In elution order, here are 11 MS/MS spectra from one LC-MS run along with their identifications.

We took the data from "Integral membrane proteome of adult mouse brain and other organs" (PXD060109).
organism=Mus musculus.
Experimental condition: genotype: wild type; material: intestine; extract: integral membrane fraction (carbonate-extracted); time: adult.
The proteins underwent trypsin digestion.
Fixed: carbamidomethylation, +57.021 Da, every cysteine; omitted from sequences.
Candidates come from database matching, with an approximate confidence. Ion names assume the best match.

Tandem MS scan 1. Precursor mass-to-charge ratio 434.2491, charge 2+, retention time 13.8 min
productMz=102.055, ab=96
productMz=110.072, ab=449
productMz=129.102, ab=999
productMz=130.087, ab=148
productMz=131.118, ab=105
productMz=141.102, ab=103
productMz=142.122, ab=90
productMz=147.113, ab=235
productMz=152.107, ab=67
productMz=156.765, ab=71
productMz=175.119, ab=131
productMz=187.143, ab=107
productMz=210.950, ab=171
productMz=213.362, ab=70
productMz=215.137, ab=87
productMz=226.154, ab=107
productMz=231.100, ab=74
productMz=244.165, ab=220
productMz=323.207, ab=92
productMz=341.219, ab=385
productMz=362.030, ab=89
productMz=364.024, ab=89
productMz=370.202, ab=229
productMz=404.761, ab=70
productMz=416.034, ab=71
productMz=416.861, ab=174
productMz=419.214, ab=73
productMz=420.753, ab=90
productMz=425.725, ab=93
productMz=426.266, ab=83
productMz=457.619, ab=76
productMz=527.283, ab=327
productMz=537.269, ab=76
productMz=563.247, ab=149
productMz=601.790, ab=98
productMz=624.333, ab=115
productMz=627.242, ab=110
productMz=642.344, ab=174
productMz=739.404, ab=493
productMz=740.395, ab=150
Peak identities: [(147.113, "y1 +K"), (244.165, "y2 +P"), (341.219, "y3 +P"), (642.344, "y6 +TEA"), (739.404, "y7 +P"), (370.202, "y7(2+)"), (226.154, "b2 +KP"), (527.283, "b5 +TEA"), (624.333, "b6 +P"), (129.102, "y1-H2O"), (130.087, "y1-NH3"), (323.207, "y3-H2O"), (102.055, "imm(E)")]
Top hit: KPTEAPPK
Chance of being right: 98%
Not ruled out: n/a
Modified residues: none | Molecular formula: C39H66N10O12 | Measured neutral mass: 866.484 Da

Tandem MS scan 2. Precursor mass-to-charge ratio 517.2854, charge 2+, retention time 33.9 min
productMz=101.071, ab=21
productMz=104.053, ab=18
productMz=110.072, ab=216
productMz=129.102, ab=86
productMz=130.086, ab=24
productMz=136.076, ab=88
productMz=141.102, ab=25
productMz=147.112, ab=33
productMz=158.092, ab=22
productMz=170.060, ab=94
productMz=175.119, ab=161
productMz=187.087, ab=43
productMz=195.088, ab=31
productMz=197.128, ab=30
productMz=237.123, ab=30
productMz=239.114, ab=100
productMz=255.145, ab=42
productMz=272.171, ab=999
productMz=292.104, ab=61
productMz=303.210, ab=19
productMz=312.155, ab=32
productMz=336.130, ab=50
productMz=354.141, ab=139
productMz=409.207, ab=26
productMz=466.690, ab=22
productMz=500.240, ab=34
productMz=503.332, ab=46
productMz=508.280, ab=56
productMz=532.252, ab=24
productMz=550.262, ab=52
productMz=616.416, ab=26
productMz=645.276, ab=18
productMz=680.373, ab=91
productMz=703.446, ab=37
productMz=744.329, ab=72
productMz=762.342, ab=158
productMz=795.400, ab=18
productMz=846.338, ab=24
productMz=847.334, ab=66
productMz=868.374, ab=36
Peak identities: [(175.119, "y1 +R"), (303.210, "y2 +K"), (503.332, "y4 +SI"), (616.416, "y5 +L"), (703.446, "y6 +S"), (158.092, "y1-NH3"), (508.280, "precursor-H2O(2+)")]
Top hit: EGGSSLSIKR
Chance of being right: 90%
Not ruled out: n/a
Modified residues: none | Molecular formula: C42H76N14O16 | Measured neutral mass: 1032.556 Da
Probable co-eluting peptide: HTDPVPDPR, charge 2, m/z 517.26; its peaks: b2 239.114, y2 272.171, b3 354.141, b5 550.262, y6 680.373, b7 762.342, y7 795.400

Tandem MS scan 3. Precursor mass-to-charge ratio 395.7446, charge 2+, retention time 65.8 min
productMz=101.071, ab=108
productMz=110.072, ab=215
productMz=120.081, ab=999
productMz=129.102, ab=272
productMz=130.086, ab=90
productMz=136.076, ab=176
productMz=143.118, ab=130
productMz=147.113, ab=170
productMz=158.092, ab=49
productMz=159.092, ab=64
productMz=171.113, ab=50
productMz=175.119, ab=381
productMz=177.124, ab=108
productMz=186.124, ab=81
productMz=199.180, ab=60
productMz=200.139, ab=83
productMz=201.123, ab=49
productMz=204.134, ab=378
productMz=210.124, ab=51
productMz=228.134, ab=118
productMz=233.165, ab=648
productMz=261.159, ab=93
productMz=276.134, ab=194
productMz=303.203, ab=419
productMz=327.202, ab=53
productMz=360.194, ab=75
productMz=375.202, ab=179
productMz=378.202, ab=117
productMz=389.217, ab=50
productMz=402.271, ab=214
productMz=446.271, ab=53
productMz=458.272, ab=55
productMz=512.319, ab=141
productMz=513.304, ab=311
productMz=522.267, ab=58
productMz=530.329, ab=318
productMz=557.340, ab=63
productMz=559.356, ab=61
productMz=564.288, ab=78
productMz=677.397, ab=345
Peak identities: [(147.113, "y1 +K"), (204.134, "y2 +G"), (303.203, "y3 +V"), (402.271, "y4 +V"), (530.329, "y5 +Q"), (677.397, "y6 +F"), (261.159, "b2 +LF"), (389.217, "b3 +Q"), (129.102, "y1-H2O"), (130.086, "y1-NH3"), (186.124, "y2-H2O"), (513.304, "y5-NH3"), (233.165, "a2"), (200.139, "int QV-CO"), (228.134, "int QV"), (276.134, "int FQ"), (327.202, "int QVV"), (375.202, "int FQV"), (101.071, "imm(Q)"), (120.081, "imm(F)")]
Top hit: LFQVVGK
Chance of being right: 99%
Not ruled out: n/a
Modified residues: none | Molecular formula: C38H63N9O9 | Measured neutral mass: 789.475 Da

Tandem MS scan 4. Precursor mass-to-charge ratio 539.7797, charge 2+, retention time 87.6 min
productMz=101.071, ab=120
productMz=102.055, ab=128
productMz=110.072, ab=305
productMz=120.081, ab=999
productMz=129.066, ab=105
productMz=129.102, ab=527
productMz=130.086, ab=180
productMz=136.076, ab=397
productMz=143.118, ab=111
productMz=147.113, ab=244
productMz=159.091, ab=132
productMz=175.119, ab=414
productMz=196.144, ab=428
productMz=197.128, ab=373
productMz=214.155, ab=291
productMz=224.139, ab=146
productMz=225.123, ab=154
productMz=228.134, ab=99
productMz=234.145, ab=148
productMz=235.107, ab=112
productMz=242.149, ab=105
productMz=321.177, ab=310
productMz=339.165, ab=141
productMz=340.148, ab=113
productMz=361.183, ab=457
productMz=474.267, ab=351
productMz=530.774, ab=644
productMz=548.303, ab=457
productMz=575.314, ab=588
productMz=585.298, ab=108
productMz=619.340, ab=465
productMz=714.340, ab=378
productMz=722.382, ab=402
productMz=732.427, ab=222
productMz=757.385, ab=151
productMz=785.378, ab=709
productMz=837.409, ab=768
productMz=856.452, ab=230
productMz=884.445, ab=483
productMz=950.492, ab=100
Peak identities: [(175.119, "y1 +R"), (361.183, "y3 +GE"), (474.267, "y4 +I"), (575.314, "y5 +T"), (722.382, "y6 +F"), (837.409, "y7 +D"), (950.492, "y8 +L"), (242.149, "b2 +QL"), (224.139, "b2-H2O"), (225.123, "b2-NH3"), (339.165, "b3-H2O"), (340.148, "b3-NH3"), (757.385, "b7-H2O"), (101.071, "a1"), (214.155, "a2"), (530.774, "precursor-H2O(2+)"), (102.055, "imm(E)"), (120.081, "imm(F)")]
Top hit: QLDFTIGER
Chance of being right: 99%
Not ruled out: n/a
Modified residues: none | Molecular formula: C47H75N13O16 | Measured neutral mass: 1077.545 Da

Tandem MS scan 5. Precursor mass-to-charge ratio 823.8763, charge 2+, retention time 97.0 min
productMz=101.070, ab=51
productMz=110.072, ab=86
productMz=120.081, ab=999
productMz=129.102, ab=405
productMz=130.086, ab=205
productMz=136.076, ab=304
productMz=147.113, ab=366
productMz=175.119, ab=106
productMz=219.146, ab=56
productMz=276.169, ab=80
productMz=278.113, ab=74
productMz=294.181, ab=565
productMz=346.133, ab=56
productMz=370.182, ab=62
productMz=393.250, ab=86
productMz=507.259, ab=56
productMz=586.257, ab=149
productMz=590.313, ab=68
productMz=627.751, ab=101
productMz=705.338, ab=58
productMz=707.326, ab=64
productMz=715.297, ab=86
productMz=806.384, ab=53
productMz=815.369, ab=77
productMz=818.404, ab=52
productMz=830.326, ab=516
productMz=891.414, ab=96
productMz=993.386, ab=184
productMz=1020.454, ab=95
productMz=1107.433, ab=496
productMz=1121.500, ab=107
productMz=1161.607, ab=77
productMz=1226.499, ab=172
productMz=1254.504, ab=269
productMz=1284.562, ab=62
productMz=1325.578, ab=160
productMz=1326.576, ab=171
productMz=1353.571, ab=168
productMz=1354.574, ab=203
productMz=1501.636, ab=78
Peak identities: [(147.113, "y1 +K"), (294.181, "y2 +F"), (393.250, "y3 +V"), (370.182, "b3 +[+42.0106]-GNR"), (586.257, "b5 +TD"), (715.297, "b6 +E"), (830.326, "b7 +D"), (993.386, "b8 +Y"), (1107.433, "b9 +N"), (1254.504, "b10 +F"), (627.751, "b10(2+)"), (1353.571, "b11 +V"), (129.102, "y1-H2O"), (130.086, "y1-NH3"), (276.169, "y2-H2O"), (1226.499, "a10"), (1325.578, "a11"), (815.369, "precursor-NH3(2+)"), (278.113, "int YN"), (120.081, "imm(F)"), (136.076, "imm(Y)"), (1326.576, "a11 13C"), (1354.574, "b11 13C")]
Top hit: [+42.0106]-GNRTDEDYNFVFK
Chance of being right: 99%
Not ruled out: n/a
Modified residues: acetylation on the N-terminus | Molecular formula: C73H103N19O25 | Measured neutral mass: 1645.738 Da

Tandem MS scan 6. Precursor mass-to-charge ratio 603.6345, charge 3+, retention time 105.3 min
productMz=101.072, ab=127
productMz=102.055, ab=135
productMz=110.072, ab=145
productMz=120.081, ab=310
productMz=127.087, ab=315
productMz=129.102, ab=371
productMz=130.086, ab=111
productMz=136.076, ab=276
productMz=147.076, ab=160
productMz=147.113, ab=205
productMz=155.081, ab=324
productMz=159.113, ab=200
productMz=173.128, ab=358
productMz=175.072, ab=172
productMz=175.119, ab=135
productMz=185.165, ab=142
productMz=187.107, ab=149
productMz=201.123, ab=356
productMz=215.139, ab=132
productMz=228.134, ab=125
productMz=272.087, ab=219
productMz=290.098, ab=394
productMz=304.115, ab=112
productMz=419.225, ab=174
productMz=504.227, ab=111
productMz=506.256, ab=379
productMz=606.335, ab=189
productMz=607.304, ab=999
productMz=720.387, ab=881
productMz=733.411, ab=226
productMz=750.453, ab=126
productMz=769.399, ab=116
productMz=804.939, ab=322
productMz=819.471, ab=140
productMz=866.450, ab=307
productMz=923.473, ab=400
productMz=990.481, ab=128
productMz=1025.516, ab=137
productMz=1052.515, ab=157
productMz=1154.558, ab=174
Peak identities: [(147.113, "y1 +K"), (419.225, "y4 +SNA"), (506.256, "y5 +S"), (607.304, "y6 +T"), (720.387, "y7 +L"), (175.072, "b2 +SS"), (290.098, "b3 +D"), (504.227, "b5 +LT"), (129.102, "y1-H2O"), (130.086, "y1-NH3"), (201.123, "y2-NH3"), (272.087, "b3-H2O"), (147.076, "a2"), (215.139, "int LT"), (304.115, "int TSD")]
Top hit: SSDLTSDLGNVLTSSNAK
Chance of being right: 99%
Not ruled out: n/a
Modified residues: none | Molecular formula: C73H125N21O32 | Measured neutral mass: 1807.882 Da

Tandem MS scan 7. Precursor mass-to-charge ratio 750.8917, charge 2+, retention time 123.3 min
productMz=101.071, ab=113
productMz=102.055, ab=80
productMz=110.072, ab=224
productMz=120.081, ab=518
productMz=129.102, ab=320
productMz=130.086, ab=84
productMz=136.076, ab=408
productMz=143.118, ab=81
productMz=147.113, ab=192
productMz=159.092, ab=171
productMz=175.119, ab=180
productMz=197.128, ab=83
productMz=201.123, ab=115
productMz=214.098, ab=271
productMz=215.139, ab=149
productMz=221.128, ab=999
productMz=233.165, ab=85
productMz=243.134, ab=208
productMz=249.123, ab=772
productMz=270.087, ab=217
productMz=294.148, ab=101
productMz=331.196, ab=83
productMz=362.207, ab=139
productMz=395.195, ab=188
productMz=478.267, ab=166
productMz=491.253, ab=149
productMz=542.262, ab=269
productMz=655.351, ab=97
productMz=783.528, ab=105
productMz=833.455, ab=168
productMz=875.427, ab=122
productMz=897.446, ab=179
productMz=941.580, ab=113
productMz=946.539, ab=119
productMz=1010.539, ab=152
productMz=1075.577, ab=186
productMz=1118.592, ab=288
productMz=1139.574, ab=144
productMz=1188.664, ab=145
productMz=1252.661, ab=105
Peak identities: [(147.113, "y1 +K"), (294.148, "y2 +M[+15.9949]"), (395.195, "y3 +T"), (542.262, "y4 +F"), (655.351, "y5 +I"), (897.446, "y7 +NQ"), (1010.539, "y8 +I"), (1139.574, "y9 +E"), (1252.661, "y10 +I"), (249.123, "b2 +TF"), (362.207, "b3 +I"), (491.253, "b4 +E"), (129.102, "y1-H2O"), (130.086, "y1-NH3"), (331.196, "y3-CH4SO"), (478.267, "y4-CH4SO"), (833.455, "y7-CH4SO"), (946.539, "y8-CH4SO"), (1075.577, "y9-CH4SO"), (1188.664, "y10-CH4SO"), (221.128, "a2"), (215.139, "int IE-CO"), (243.134, "int IE"), (101.071, "imm(Q)"), (102.055, "imm(E)"), (120.081, "imm(F)")]
Top hit: TFIEINQIFTM[+15.9949]K
Chance of being right: 99%
Not ruled out: n/a
Modified residues: oxidation on M11 | Molecular formula: C69H109N15O20S | Measured neutral mass: 1499.769 Da

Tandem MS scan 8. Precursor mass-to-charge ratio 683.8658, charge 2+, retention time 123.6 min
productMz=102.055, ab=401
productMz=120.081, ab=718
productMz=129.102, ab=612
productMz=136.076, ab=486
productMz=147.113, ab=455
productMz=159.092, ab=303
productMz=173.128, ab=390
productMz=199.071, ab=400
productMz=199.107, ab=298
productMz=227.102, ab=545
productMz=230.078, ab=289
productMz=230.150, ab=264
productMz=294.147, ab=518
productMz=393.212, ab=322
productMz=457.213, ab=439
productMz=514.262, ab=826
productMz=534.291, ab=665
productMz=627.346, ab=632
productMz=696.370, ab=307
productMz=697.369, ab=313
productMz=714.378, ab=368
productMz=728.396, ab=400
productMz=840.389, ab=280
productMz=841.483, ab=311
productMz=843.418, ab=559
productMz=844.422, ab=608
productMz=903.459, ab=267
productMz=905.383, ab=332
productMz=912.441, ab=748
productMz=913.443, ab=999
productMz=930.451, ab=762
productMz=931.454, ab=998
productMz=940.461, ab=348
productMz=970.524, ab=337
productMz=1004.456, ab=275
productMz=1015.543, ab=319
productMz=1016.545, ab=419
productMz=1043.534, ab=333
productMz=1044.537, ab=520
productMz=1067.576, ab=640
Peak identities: [(147.113, "y1 +K"), (728.396, "y6"), (841.483, "y7 +I"), (1067.576, "y9 +PE"), (534.291, "y9(2+)"), (970.524, "b9"), (129.102, "y1-H2O"), (102.055, "imm(E)"), (120.081, "imm(F)"), (136.076, "imm(Y)")]
Top hit: ADLPEIFIASYK
Chance of being right: 90%
Not ruled out: n/a
Modified residues: none | Molecular formula: C65H99N13O19 | Measured neutral mass: 1365.717 Da
Probable co-eluting peptide: RLEDLSESIVNDFAYM[+15.9949]K, charge 3, m/z 682.67; its peaks: y2 294.147, y3 457.213, b4 514.262, b5 627.346, b6 714.378, b7 843.418, b8 930.451, b9 1043.534

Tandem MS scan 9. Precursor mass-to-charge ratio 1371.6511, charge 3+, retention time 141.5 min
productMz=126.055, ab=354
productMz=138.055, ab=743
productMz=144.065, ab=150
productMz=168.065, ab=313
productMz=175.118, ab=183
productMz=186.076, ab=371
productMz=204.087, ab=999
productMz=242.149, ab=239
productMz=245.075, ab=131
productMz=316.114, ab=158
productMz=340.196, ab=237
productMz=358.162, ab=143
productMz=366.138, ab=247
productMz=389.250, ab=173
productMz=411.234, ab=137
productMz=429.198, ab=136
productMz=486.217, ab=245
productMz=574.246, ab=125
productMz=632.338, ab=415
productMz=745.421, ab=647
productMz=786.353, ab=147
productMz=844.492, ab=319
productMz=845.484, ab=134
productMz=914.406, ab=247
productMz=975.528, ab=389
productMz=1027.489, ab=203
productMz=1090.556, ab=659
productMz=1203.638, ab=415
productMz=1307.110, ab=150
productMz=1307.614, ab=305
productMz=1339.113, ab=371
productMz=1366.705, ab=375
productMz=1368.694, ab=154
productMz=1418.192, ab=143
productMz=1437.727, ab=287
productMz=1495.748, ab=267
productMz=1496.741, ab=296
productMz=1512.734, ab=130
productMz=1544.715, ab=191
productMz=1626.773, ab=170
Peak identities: [(175.118, "y1 +R"), (389.250, "y3 +TL"), (632.338, "y5 +NE"), (745.421, "y6 +L"), (844.492, "y7 +V"), (975.528, "y8 +M"), (1090.556, "y9 +D"), (1203.638, "y10 +L"), (1495.748, "y12 +EY"), (1626.773, "y13 +M"), (242.149, "b2 +LQ"), (486.217, "b4 +DE"), (914.406, "b8"), (1027.489, "b9 +L"), (1366.705, "b12 +PNK"), (1437.727, "b13 +A"), (245.075, "int DE"), (316.114, "int DEA"), (340.196, "int PNK"), (358.162, "int DEI"), (411.234, "int PNKA"), (429.198, "int IDEA"), (1496.741, "y12 13C")]
Top hit: LQDEIDEALPNKAPPTYDTVM[+15.9949]EMEYLDMVLNETLR
Chance of being right: 85%
Not ruled out: LQDEIDEALPNKAPPTYDTVMEM[+15.9949]EYLDMVLNETLR (prob. 5%)
The site of the modification is ambiguous.
Modified residues: oxidation on M21 | Molecular formula: C178H282N42O63S3 | Measured neutral mass: 4111.931 Da

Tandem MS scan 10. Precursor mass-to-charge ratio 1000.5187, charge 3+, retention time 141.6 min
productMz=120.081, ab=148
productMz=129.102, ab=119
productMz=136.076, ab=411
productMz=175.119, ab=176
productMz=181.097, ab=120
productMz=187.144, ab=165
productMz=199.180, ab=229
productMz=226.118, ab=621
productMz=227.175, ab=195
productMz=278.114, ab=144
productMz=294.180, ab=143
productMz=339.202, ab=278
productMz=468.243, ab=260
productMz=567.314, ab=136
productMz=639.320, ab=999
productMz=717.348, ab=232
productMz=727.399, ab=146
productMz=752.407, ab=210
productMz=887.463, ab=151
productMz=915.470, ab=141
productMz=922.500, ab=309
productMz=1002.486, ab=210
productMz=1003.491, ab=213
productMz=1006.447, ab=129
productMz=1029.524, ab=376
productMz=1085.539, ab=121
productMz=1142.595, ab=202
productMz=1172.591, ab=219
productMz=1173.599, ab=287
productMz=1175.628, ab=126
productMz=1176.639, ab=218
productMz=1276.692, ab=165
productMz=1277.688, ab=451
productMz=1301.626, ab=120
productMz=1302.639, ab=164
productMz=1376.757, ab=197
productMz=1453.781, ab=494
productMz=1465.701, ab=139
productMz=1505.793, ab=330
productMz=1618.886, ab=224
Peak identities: [(639.320, "y6"), (752.407, "y7 +L"), (915.470, "y8 +Y"), (1029.524, "y9 +N"), (1142.595, "y10 +I"), (1453.781, "y13 +PTL"), (727.399, "y13(2+)"), (227.175, "b2 +IL"), (1085.539, "b9"), (129.102, "y1-H2O"), (199.180, "a2"), (136.076, "imm(Y)")]
Top hit: ILNSPWM[+15.9949]QVYNALPTLINYLPGSHNK
Chance of being right: 90%
Not ruled out: n/a
Modified residues: oxidation on M7 | Molecular formula: C138H211N35O38S | Measured neutral mass: 2998.534 Da

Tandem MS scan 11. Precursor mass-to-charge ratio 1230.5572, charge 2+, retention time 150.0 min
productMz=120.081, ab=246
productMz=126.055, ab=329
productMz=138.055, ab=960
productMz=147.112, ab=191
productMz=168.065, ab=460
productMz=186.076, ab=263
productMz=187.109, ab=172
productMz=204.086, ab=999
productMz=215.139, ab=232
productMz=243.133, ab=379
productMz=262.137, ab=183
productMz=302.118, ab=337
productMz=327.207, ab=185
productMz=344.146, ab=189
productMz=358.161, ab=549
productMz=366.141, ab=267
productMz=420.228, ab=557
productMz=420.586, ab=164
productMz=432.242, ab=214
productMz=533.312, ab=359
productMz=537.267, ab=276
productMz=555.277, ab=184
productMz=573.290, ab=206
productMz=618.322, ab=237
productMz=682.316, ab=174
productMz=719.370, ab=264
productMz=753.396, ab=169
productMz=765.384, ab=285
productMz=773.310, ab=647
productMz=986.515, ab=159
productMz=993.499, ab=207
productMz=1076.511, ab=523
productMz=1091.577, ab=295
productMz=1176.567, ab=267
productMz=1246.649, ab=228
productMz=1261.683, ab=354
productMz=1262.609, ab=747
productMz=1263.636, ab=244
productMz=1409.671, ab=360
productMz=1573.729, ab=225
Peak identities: [(147.112, "y1 +K"), (420.228, "y3 +CI"), (533.312, "y4 +I"), (719.370, "y6 +GE"), (1076.511, "y9 +NNE"), (1262.609, "y11 +SV"), (1409.671, "y12 +F"), (243.133, "b2 +LE"), (358.161, "b3 +D"), (215.139, "a2"), (344.146, "int EDV"), (120.081, "imm(F)")]
Top hit: LEDVADMNYFSVNNEGEICIK
Chance of being right: 90%
Not ruled out: n/a
Modified residues: only the fixed ones | Molecular formula: C105H162N26O38S2 | Measured neutral mass: 2459.100 Da